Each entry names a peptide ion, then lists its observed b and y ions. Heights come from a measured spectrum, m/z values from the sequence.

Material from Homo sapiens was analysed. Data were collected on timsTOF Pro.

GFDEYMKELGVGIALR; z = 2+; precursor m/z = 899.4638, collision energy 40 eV
320.124   12 b3 / 359.240   62 y3 / 449.167   13 b4 / 472.324   64 y4 / 529.346   54 y5 / 612.230   100 b5 / 628.414   22 y6 / 685.436   31 y7 / 743.271   51 b6 / 798.520   39 y8 /
927.562   42 y9 / 1000.408   11 b8 / 1055.657   11 y10 / 1113.492   56 b9 / 1186.698   48 y11 / 1269.582   31 b11 / 1349.761   24 y12

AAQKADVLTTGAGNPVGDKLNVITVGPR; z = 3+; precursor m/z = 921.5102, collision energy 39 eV
329.193   35 y3 / 399.235   32 b4 / 470.272   63 b5 / 528.788   43 b11 2+ / 529.309   74 y5 / 548.846   63 y10 2+ / 585.299   58 b6 / 606.359   82 y11 2+ / 684.367   14 b7 / 741.462   54 y7 /
797.452   32 b8 / 818.462   89 y16 2+ / 882.492   71 y18 2+ / 898.499   38 b9 / 933.016   34 y19 2+ / 954.513   77 b20 2+ / 968.589   75 y9 / 983.539   62 y20 2+ / 1040.081   55 y21 2+ / 1096.684   32 y10 /
1127.605   78 b12 / 1147.129   52 y23 2+ / 1182.648   100 y24 2+ / 1184.627   14 b13 / 1268.732   37 y12 / 1298.670   38 b14 / 1464.853   37 y14 / 1635.918   38 y16 / 1666.839   57 b18

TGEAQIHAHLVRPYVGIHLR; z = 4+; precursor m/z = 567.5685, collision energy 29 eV
288.119   21 b3 / 288.203   62 y2 / 605.364   37 y10 2+ / 661.906   100 y11 2+ / 730.436   22 y12 2+ / 765.954   27 y13 2+ / 834.484   25 y14 2+ / 891.026   30 y15 2+ / 954.552   69 y8 / 955.055   55 y16 2+

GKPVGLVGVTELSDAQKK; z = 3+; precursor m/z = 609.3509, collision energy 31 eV
510.272   19 y9 2+ / 552.350   48 b6 / 589.330   100 y5 / 637.851   44 y12 2+ / 676.362   96 y6 / 708.440   44 b8 / 789.446   85 y7 / 1019.537   19 y9 / 1175.627   42 y11

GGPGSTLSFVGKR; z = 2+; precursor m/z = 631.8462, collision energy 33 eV
356.156   22 b5 / 360.235   78 y3 / 457.204   98 b6 / 459.304   96 y4 / 570.288   43 b7 / 606.372   84 y5 / 693.404   69 y6 / 806.488   71 y7 / 907.536   80 y8 / 960.479   18 b11 /
994.568   75 y9 / 1051.589   100 y10

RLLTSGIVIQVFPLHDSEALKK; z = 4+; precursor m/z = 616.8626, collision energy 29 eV
484.324   35 b4 / 569.317   100 y10 2+ / 628.378   32 b6 / 692.385   57 y12 2+ / 741.462   70 b7 / 756.414   87 y13 2+ / 790.430   28 y7 / 840.530   61 b8 / 953.614   33 b9 / 1081.673   13 b10 /
1137.626   54 y10 / 1284.695   45 y11

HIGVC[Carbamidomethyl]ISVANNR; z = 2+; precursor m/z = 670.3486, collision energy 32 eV
251.150   100 b2 / 289.162   65 y2 / 308.172   68 b3 / 407.240   12 b4 / 474.242   31 y4 / 573.310   52 y5 / 660.342   42 y6 / 680.355   30 b6 / 933.457   12 y8 / 937.492   25 b9 /
1089.547   83 y10 / 1202.631   31 y11